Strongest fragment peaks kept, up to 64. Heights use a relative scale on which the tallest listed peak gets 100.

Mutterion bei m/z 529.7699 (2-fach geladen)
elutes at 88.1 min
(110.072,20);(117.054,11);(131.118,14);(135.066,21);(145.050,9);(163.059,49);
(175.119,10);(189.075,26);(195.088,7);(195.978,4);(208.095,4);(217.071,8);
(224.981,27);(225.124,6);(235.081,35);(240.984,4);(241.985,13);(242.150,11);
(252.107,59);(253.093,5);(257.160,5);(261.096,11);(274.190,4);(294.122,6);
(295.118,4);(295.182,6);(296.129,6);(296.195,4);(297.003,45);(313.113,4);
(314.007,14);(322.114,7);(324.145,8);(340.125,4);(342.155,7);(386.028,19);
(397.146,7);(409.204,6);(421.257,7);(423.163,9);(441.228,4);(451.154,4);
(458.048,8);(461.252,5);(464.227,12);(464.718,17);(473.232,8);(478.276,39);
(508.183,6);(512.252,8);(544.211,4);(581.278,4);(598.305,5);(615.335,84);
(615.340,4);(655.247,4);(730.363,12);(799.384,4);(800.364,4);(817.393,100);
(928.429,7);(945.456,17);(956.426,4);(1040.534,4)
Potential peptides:
1) IQSDHGFVR | 99%
PTMs: none
Share of listed intensity explained: 48%
Cleavages seen: 8 of 8
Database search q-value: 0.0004
Marked peaks:
175.119 → y1
274.190 → y2
421.257 → y3
478.276 → y4
615.335 → y5
730.363 → y6
817.393 → y7
409.204 → y7 2+
945.456 → y8
473.232 → y8 2+
242.150 → b2
581.278 → b5
257.160 → y2-NH3
461.252 → y4-NH3
598.305 → y5-NH3
799.384 → y7-H2O
800.364 → y7-NH3
928.429 → y8-NH3
464.227 → y8-H2O 2+
464.718 → y8-NH3 2+
225.124 → b2-NH3
195.088 → internal HG
253.093 → internal DH
322.114 → internal SDH-H2O
340.125 → internal SDH
342.155 → internal HGF
397.146 → internal SDHG
441.228 → internal HGFV
110.072 → H immonium

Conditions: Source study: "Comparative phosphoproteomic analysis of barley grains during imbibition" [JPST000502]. Conditions of this sample: organism: Hordeum vulgare; strain: Golden Promise; material: embryo; extract: phosphopeptide enrichment (HAMMOC, titania). The proteins had been digested by trypsin. Spectra were acquired on TripleTOF 5600.